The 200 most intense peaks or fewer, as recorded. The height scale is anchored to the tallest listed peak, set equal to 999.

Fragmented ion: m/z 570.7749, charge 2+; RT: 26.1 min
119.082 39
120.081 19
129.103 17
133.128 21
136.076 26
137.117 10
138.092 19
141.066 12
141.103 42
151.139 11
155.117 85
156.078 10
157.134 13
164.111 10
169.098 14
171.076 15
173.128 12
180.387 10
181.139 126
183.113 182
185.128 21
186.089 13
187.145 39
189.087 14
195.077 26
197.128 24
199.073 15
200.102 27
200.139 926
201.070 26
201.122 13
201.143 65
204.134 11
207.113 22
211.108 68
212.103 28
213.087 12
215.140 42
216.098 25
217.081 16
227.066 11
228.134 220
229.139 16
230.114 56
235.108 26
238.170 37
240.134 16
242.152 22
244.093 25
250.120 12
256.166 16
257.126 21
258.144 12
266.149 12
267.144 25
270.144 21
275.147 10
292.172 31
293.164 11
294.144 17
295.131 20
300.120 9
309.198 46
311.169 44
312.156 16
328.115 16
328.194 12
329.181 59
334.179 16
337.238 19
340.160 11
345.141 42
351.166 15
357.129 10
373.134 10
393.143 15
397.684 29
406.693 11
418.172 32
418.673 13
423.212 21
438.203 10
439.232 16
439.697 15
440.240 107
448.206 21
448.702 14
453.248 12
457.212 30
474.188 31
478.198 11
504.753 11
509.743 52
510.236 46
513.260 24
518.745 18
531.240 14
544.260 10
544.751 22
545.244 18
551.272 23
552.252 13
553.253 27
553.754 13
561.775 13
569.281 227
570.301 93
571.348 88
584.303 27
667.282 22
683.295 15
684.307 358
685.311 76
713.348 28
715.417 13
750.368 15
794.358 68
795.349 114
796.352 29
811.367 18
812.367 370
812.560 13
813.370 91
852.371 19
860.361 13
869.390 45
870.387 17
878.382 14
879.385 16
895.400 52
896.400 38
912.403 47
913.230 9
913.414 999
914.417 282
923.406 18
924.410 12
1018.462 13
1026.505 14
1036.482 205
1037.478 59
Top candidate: NLTQDEMQR(+6) - 99%
Modified residues: a heavy SILAC label on R9 | Molecular formula: C38[13C]6H75N15O18S | Calculated monoisotopic mass: 1139.5337 Da | Precursor mass error: +1.4 ppm | Bonds covered: 7 of 8 | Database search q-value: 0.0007 | Organism: Homo sapiens | Precursor neutral mass: 1139.535 Da | Stretches of unproven order: D5-E6
Interpreted peaks: {"164.11": "y1-NH3", "181.14": "y1", "187.15": "int(LT-CO)", "197.13": "int(LT-H2O)", "200.14": "a2", "201.14": "a2 M+1", "211.11": "b2-NH3", "212.10": "int(TQ-H2O)", "215.14": "int(LT)", "216.10": "int(QD-CO)", "228.13": "b2", "229.14": "b2 M+1", "230.11": "int(TQ)", "244.09": "int(QD)", "292.17": "y2-NH3", "309.20": "y2", "311.17": "b3-H2O", "312.16": "b3-NH3", "329.18": "b3", "345.14": "int(TQD)", "373.13": "int(QDE)", "397.68": "y6-H2O++", "423.21": "y3-NH3", "439.23": "b4-H2O", "440.24": "y3", "448.21": "y7-H2O++", "457.21": "y7++", "504.75": "y8-H2O++", "551.27": "y4-H2O", "552.25": "y4-NH3", "561.78": "prec-H2O++", "667.28": "y5-NH3", "683.30": "b6-H2O", "684.31": "y5", "685.31": "y5 M+1", "794.36": "y6-H2O", "812.37": "y6", "813.37": "y6 M+1", "895.40": "y7-H2O", "896.40": "y7-H2O M+1", "913.41": "y7", "914.42": "y7 M+1", "1026.51": "y8"}

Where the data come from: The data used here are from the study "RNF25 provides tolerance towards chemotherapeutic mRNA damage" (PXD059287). In terms of species, the sample is from Homo sapiens. Recorded for this sample: strain: HAP1; material: cells; dose: 5 µM; time: 4 hours; extract: diGly (ubiquitin remnant) peptide enrichment. Enzymatic digestion was performed using trypsin. Tandem mass spectra were obtained on Q Exactive Plus by means of HCD fragmentation.